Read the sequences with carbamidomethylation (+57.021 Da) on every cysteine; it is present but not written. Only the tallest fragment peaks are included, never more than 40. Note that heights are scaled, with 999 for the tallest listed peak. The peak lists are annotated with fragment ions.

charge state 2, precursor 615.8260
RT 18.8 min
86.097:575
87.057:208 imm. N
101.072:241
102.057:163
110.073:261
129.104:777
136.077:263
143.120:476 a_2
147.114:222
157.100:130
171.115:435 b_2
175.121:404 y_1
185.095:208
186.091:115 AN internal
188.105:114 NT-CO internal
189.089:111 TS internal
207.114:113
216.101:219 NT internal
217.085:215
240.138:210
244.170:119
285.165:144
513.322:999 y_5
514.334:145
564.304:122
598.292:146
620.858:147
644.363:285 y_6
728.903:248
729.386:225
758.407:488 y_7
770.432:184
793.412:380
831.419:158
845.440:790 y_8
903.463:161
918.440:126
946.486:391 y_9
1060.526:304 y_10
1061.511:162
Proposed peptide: VANTSNMPVAAR, confident
Chemical formula: C50H87N17O17S; Protein: V-type proton ATPase catalytic subunit A (ATP6V1A, P38606); Cleavage: one end was not made by the enzyme; Residues the ladder does not order: V1-A2, P8-A11

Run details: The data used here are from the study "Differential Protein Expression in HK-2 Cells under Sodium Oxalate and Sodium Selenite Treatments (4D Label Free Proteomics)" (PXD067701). Taxon: Homo sapiens. Recorded for this sample: strain: HK-2; material: cells; treatment: sodium oxalate. Digest: trypsin. Measured on Q Exactive (HCD).